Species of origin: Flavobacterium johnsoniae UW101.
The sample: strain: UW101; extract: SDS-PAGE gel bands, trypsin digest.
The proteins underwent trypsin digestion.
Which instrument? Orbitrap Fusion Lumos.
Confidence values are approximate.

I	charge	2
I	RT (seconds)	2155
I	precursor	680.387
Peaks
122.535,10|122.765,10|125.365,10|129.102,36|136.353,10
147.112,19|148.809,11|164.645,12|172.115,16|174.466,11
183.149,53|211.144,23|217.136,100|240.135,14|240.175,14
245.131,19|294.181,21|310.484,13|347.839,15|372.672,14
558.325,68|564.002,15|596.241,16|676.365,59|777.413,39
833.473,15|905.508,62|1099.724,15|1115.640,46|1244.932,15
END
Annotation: 217.136 [a2], 558.325 [y10^2+], 905.508 [y8], 676.365 [y6], 183.149 [int. IP-CO], 1115.640 [y10], 777.413 [y7], 129.102 [y1-H2O], 211.144 [int. IP], 294.181 [y2], 147.112 [y1], 245.131 [b2]
Peptide matches: {"MIPIKTPVGEFK": "very strong, 99%"}
Mods: none
Calculated mass: 1358.7632 Da
Explained intensity: 70%
Backbone bonds with an ion: 6 of 11
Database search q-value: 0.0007
From protein: Proline iminopeptidase (fpaP, A5FIF5)
Position in protein: 1-12